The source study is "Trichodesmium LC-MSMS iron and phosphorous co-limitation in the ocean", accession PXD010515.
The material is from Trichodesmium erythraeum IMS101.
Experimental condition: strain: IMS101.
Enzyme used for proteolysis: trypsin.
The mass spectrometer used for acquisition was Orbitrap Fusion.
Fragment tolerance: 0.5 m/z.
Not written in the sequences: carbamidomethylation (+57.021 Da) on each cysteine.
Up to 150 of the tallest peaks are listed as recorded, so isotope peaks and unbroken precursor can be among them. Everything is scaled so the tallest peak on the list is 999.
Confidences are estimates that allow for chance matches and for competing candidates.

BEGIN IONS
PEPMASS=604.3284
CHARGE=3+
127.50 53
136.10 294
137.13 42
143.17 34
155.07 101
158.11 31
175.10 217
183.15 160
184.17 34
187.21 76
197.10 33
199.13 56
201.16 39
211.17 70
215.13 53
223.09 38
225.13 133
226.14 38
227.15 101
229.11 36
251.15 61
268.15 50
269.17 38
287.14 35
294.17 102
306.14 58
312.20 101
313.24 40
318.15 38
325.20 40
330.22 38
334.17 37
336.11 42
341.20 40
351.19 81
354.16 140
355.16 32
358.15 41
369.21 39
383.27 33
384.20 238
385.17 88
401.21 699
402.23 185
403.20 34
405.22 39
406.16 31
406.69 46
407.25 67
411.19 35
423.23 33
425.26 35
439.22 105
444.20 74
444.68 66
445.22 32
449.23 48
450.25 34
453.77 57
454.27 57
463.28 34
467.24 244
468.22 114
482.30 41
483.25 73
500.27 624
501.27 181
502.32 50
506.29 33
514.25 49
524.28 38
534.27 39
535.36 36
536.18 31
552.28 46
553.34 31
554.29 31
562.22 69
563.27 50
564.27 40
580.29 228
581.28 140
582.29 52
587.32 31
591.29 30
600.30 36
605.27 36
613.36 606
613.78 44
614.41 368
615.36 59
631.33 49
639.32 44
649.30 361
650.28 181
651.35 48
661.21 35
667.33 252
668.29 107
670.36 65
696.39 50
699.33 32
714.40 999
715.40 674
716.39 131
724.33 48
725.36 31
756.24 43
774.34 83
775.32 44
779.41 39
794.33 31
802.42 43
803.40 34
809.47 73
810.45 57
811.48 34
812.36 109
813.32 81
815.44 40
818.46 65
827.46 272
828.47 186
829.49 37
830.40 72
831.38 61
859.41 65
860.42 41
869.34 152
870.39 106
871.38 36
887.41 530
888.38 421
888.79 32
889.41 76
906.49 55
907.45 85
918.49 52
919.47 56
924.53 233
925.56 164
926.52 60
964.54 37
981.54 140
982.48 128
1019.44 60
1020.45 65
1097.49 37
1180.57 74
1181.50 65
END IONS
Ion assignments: imm. Y = 136.10, y1+ = 175.10, a2+ = 197.10, b2+ = 225.13, b3-H2O+ = 336.11, b3+ = 354.16, b3+ iso1 = 355.16, y3-NH3+ = 384.20, y3-NH3+ iso1 = 385.17, y3+ = 401.21, y3+ iso1 = 402.23, a4+ = 439.22, b4-H2O+ = 449.23, b4+ = 467.24, y4+ = 500.27, y4+ iso1 = 501.27, b5+ = 580.29, y5+ = 613.36, b6-H2O+ = 649.30, b6-H2O+ iso1 = 650.28, b6+ = 667.33, b6+ iso1 = 668.29, y6+ = 714.40, b7-H2O+ = 812.36, y7+ = 827.46, y7+ iso1 = 828.47, b7+ = 830.40, b8+ = 887.41, y8+ = 924.53, y8+ iso1 = 925.56, y9+ = 981.54, b10+ = 1097.49
Best candidate: HSEILSYGPLTLVPER
P(correct): 0.99
Modifications: none | Molecular formula: C82H131N21O25 | Monoisotopic mass: 1809.9625 Da | Precursor error: +0.5 ppm | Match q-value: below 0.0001 | Measured neutral mass: 1809.963 Da | Order not fixed by the main ion series: H1-S2, P14-E15